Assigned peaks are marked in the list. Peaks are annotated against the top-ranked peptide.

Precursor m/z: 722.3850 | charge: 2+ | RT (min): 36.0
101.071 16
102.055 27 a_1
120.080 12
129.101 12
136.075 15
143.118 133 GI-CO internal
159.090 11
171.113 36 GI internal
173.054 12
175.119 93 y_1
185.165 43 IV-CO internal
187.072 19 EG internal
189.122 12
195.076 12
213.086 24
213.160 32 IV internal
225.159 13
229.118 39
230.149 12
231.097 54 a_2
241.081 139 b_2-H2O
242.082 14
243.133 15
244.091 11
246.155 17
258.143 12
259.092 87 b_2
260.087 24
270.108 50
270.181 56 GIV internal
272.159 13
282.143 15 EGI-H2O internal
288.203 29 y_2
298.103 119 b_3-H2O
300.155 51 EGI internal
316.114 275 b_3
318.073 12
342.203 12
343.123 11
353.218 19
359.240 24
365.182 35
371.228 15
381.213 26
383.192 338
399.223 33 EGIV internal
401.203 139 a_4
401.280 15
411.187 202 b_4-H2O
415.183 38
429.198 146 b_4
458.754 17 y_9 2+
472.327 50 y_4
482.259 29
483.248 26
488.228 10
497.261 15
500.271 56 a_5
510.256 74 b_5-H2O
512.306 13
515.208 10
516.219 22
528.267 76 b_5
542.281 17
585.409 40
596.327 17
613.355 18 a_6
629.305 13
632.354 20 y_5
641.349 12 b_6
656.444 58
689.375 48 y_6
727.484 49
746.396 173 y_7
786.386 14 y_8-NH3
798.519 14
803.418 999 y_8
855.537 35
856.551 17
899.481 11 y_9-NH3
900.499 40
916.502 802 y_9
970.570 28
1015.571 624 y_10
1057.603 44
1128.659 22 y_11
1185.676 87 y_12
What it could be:
- EEGIVLGGGC[+57.0215]ALLR | high
Mods: carbamidomethylation on C10
Elemental formula: C61H106N18O20S
Matched intensity: 78%
Backbone bonds with an ion: 11 of 13
Protein match: 60 kDa heat shock protein, mitochondrial (HSPD1, P10809)
Organism: Homo sapiens
Precursor neutral mass: 1442.755 Da
Residues whose order the peaks leave open: A11-L12

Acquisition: Sample species: Homo sapiens. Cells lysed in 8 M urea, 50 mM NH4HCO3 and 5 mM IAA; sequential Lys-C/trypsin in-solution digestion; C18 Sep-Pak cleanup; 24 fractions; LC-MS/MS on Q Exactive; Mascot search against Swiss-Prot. Sample conditions: run type: fraction series; strain: Hep3B; material: cells; health: hepatocellular carcinoma; method: Q Exactive, data-dependent LC-MS/MS; fraction: fraction 6. Fragmentation: HCD.